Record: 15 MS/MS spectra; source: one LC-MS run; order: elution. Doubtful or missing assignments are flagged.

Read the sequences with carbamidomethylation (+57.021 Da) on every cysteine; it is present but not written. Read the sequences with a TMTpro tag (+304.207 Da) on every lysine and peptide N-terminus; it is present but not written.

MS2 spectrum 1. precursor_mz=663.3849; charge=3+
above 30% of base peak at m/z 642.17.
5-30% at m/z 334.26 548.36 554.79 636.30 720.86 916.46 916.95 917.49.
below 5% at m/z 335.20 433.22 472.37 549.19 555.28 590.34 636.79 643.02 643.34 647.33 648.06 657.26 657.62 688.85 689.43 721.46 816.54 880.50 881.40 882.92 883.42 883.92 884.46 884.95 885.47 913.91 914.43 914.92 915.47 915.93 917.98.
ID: QKQDANM[Oxidation]PK - probable, 90%
Error: -0.7 ppm; Intensity explained: 17%; Source protein: Cytoskeleton-associated protein 2 (CKAP2, Q8WWK9); Precursor neutral mass: 1987.133 Da
Labelled peaks:
y2 548.36
y2 13C 549.19
b4(2+) 554.79
b5(2+) 590.34
b6(2+) 647.33
b7(2+) 720.86
y5 880.50
y5 13C 881.40

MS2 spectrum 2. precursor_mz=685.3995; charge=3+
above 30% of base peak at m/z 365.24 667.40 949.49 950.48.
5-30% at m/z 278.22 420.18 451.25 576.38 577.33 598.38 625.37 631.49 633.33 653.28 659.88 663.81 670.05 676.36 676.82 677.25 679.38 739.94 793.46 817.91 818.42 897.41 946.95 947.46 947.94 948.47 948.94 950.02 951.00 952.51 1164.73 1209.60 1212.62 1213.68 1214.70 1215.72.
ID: DGVCGPPPSKK - probable, 90%
Error: -2.2 ppm; Intensity explained: 18%; Source protein: RNA cytosine C(5)-methyltransferase NSUN2 (NSUN2, Q08J23); Precursor neutral mass: 2053.177 Da
Labelled peaks:
b1 420.18
y1 451.25
b3 576.38
y6(2+) 631.49
y7(2+) 659.88
precursor-H2O(3+) 679.38
y8(2+) 739.94
b5 793.46
y10(2+) 817.91
y3-H2O 952.51
y5 1164.73

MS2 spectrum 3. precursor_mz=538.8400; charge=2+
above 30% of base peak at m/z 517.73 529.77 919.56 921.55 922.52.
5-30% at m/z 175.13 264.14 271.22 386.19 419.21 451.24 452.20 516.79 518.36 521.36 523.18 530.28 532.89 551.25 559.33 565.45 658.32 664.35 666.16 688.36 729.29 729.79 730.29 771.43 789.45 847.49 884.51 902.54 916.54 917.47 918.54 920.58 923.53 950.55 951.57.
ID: NVGLTLR - likely, 80%
Precursor neutral mass: 1075.665 Da
Labelled peaks:
y1 175.13
b1 419.21
b2 518.36
precursor-H2O(2+) 529.77
y5 559.33
y6 658.32
b4 688.36
b5-H2O 771.43
b5 789.45
b6-H2O 884.51
b6 902.54

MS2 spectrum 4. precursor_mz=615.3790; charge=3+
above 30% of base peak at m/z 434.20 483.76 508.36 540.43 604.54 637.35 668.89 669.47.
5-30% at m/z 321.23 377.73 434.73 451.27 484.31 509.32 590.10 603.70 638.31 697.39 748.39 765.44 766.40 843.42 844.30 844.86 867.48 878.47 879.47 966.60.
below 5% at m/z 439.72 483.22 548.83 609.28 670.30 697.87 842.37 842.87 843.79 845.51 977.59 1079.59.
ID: AHQILVLQEGK - confident, 99%
Error: -1.4 ppm; Intensity explained: 80%; Source protein: Antigen peptide transporter 2 (TAP2, Q03519); Precursor neutral mass: 1843.115 Da
Labelled peaks:
b3(2+) 321.23
b4(2+) 377.73
b5(2+) 434.20
y5(2+) 439.72
y1 451.27
b6(2+) 483.76
y2 508.36
y2 13C 509.32
b7(2+) 540.43
b8(2+) 604.54
y3 637.35
y3 13C 638.31
b9(2+) 668.89
b10(2+) 697.39
y4-NH3 748.39
y4 765.44
y4 13C 766.40
b5 867.48
y5 878.47
y5 13C 879.47
b6 966.60
y6 977.59
b7 1079.59

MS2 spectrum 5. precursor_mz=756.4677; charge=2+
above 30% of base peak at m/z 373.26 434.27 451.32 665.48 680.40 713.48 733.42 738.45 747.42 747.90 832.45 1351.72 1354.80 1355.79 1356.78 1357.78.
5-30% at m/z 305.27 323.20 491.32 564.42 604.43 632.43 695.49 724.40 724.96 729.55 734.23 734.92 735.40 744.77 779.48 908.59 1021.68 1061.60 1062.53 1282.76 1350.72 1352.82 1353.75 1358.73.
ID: SVLEVTQK - confident, 99%
Error: -0.5 ppm; Intensity explained: 32%; Source protein: DNA polymerase eta (POLH, Q9Y253); Precursor neutral mass: 1510.921 Da
Labelled peaks:
y1-NH3 434.27
y1 451.32
b2 491.32
b3 604.43
y3 680.40
b4 733.42
precursor-H2O(2+) 747.42
y4 779.48
b5 832.45
y5 908.59
y6 1021.68
b7 1061.60
b7 13C 1062.53

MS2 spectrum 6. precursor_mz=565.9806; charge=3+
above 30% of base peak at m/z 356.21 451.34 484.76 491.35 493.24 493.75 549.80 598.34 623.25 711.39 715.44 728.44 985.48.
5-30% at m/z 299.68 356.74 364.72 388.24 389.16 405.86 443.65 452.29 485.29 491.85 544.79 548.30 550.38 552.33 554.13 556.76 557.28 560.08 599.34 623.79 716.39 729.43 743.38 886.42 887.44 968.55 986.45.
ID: FM[Oxidation]SEAVIM[Oxidation]K - confident, 98%
Error: -1.9 ppm; Intensity explained: 53%; Source protein: Protein-tyrosine kinase 2-beta (PTK2B, Q14289); Precursor neutral mass: 1694.920 Da
Labelled peaks:
y2(2+) 299.68
y3(2+) 356.21
y4(2+) 405.86
b5(2+) 443.65
y1 451.34
b6(2+) 493.24
b7(2+) or y7(2+) 549.80
precursor-H2O(3+) 560.08
y2 598.34
b8(2+) 623.79
y3 711.39
b5 886.42
b5 13C 887.44
b6 985.48
b6 13C 986.45

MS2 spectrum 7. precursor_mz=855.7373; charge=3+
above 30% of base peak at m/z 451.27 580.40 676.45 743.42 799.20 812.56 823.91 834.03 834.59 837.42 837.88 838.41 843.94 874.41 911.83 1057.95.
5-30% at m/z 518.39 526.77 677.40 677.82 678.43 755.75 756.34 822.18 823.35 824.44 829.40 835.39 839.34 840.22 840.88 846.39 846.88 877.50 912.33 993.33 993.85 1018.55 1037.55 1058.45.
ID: HCFDVNYNSSYMYEK - probable, 90%
Error: -2.4 ppm; Intensity explained: 25%; Source protein: Zinc finger protein Aiolos (IKZF3, Q9UKT9); Precursor neutral mass: 2564.190 Da
Labelled peaks:
y1 451.27
y2 580.40
b8(2+) 677.82
y3 743.42
b11(2+) or b4-H2O 846.39
y4 874.41
b12(2+) 911.83
b13(2+) 993.33
y5 1037.55
b14(2+) 1057.95

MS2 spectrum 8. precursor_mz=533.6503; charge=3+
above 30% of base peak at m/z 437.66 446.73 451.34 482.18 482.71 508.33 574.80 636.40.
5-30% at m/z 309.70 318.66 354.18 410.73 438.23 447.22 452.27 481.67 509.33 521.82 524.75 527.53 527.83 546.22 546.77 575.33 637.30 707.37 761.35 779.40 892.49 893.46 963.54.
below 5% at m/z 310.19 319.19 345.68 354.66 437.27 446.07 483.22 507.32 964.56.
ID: EPFTIAQGK - probable, 90%; or FPSASPGSLK - unlikely, 5%
Error: -2.1 ppm; Intensity explained: 75%; Precursor neutral mass: 1597.929 Da
Labelled peaks under the best match:
y3(2+) 318.66
y4(2+) 354.18
y5(2+) 410.73
b5-H2O(2+) 437.66
b5(2+) 446.73
y1 451.34
b6(2+) 482.18
y2 508.33
y2 13C 509.33
precursor-H2O(3+) 527.83
b7(2+) 546.22
b8(2+) 574.80
y3 636.40
y3 13C 637.30
y4 707.37
b4-H2O 761.35
b4 779.40
b5 892.49
b5 13C 893.46
b6 963.54
b6 13C 964.56

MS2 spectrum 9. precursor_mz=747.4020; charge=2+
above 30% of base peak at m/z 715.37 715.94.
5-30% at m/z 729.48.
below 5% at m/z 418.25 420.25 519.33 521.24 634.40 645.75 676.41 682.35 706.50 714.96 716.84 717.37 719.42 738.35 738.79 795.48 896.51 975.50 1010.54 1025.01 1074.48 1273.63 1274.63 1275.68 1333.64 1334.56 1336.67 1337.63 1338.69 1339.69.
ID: DVYLTYM[Oxidation]LR - probable, 90%
Error: -1.7 ppm; Intensity explained: 7%; Source protein: TraB domain-containing protein (TRABD, Q9H4I3); Precursor neutral mass: 1492.789 Da
Labelled peaks:
b1 420.25
b2 519.33
precursor-H2O(2+) 738.35
b5 896.51
y8 1074.48

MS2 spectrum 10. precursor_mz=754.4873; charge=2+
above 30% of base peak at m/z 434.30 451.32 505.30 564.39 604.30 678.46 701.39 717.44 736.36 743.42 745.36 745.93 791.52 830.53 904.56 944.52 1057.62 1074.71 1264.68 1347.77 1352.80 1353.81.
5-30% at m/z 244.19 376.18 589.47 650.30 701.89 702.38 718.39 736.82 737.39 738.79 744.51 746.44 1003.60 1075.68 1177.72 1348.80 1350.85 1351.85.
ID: EAVLLNLK - confident, 99%
Error: -2.0 ppm; Intensity explained: 50%; Source protein: Large ribosomal subunit protein mL44 (MRPL44, Q9H9J2); Precursor neutral mass: 1506.960 Da
Labelled peaks:
b1 434.30
y1 451.32
b2 505.30
y2 564.39
b3 604.30
y3 678.46
b4 717.44
b4 13C 718.39
precursor-H2O(2+) 745.93
y4 791.52
b5 830.53
y5 904.56
b6 944.52
y6 1003.60
b7 1057.62
y7 1074.71
y7 13C 1075.68

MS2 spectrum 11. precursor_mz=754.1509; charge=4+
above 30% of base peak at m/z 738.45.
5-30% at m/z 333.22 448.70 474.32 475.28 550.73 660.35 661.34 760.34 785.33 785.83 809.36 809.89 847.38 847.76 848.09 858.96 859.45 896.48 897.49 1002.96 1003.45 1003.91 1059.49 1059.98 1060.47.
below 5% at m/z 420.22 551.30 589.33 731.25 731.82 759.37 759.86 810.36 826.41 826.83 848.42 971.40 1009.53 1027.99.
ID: VQAERPDTM[Oxidation]LGVVCGALHVADVSLR - probable, 90%
Error: -2.1 ppm; Intensity explained: 43%; Source protein: Acetyl-CoA carboxylase 1 (ACACA, Q13085); Precursor neutral mass: 3012.574 Da
Labelled peaks:
y8(2+) 448.70
y4 474.32
y4 13C 475.28
b7(2+) 550.73
y5 589.33
y6 660.35
y6 13C 661.34
y7 759.37
b11(2+) 759.86
b12(2+) or b20(3+) 809.36
b21(3+) 847.76
b13(2+) 858.96
y8 896.48
y8 13C 897.49
b16(2+) 1002.96
y9 1009.53
b17(2+) 1059.49

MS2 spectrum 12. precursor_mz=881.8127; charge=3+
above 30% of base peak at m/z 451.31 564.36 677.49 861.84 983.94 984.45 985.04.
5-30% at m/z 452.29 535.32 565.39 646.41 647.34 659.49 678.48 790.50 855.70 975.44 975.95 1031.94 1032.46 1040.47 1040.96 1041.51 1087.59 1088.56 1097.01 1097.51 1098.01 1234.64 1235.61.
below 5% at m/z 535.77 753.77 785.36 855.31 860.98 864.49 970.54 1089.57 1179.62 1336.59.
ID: LNNPGSTVFTEDCNILLK - probable, 90%
Error: -2.7 ppm; Intensity explained: 64%; Source protein: DNA (cytosine-5)-methyltransferase 1 (DNMT1, P26358); Precursor neutral mass: 2642.416 Da
Labelled peaks:
y1 451.31
y1 13C 452.29
y2 564.36
y2 13C 565.39
b3 646.41
b3 13C 647.34
y3 677.49
y3 13C 678.48
b13-H2O(2+) or b13-NH3(2+) 861.84
b7-H2O 970.54
b15(2+) 984.45
b16(2+) 1040.96
b8 1087.59
b17(2+) 1097.51
y7 1179.62
b9 1234.64
b9 13C 1235.61

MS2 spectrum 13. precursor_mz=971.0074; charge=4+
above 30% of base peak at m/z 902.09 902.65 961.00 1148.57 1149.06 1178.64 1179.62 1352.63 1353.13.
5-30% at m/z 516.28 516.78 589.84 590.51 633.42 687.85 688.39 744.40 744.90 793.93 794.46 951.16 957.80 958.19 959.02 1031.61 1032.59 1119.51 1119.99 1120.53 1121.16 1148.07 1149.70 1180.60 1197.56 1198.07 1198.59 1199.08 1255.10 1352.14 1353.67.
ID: QLSPTEAFPVLVGDM[Oxidation]DNSGSLNAQVIHQLGPGLR - possible, 60%
Precursor neutral mass: 3880.000 Da
Labelled peaks:
b7(2+) 516.28
b8(2+) 589.84
b3 633.42
b10(2+) 687.85
y26(3+) 902.09
y27(3+) 951.16
b7 1031.61
b7 13C 1032.59
y21(2+) 1119.99
y22(2+) 1148.07
b8 1178.64
b8 13C 1179.62
y23(2+) 1198.07
y26(2+) 1352.63

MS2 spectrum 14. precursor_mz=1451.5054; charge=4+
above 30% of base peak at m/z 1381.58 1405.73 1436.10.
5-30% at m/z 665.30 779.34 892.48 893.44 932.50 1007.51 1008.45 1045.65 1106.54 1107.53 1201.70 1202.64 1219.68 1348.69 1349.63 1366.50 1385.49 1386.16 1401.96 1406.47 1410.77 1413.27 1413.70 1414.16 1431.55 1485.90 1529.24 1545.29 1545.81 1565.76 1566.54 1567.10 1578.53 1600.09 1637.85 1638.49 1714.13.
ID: no reliable match
Precursor neutral mass: 5801.992 Da

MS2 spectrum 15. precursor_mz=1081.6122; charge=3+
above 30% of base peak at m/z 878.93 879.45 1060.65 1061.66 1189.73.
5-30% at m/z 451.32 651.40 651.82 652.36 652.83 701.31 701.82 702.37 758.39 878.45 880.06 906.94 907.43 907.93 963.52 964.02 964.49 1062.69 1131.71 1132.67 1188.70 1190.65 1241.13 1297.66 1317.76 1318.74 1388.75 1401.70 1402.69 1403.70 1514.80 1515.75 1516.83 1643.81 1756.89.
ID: CLPLEEGQAVLQLGIEGAPQALSIK - probable, 90%
Error: -2.9 ppm; Intensity explained: 50%; Source protein: Protein-tyrosine kinase 2-beta (PTK2B, Q14289); Precursor neutral mass: 3241.815 Da
Labelled peaks:
y1 451.32
y3 651.40
b9(2+) 651.82
b10(2+) 701.31
b13(2+) 878.93
b14(2+) 907.43
b15(2+) 964.02
y7 1060.65
y7 13C 1061.66
y8 1131.71
y9 1188.70
y10 1317.76
b10 1401.70
b11 1514.80

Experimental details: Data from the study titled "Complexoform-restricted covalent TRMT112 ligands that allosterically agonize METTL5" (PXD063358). Species of origin: Homo sapiens. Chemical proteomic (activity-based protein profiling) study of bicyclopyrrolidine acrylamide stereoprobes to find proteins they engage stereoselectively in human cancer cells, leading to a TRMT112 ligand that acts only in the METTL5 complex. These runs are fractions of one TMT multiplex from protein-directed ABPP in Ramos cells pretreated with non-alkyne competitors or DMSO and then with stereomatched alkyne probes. Ramos cells treated with competitors (50 µM, 3 h) then alkyne probes (10 µM, 1 h); lysate click-conjugated to biotin-azide, streptavidin-enriched, on-bead trypsin digest, TMT labelled, fractionated; C18 nanoLC, Orbitrap MS3-based TMT quantification. Experimental condition: strain: Ramos; material: cells; extract: streptavidin enrichment of probe-labelled proteins (protein-directed ABPP); method: TMT multiplex, MS3, Orbitrap; multiplexed conditions: DMSO or competitors FWG-1A, FWG-1B, FWG-2A, FWG-2B (50 µM, 3 h) followed by alkyne probes FWG-3A, FWG-3B, FWG-4A, FWG-4B (10 µM, 1 h); fraction: 08. Cleavage enzyme: trypsin. The experiment used CID for fragmentation. Fragments were measured at unit resolution, so match them within 0.5 m/z.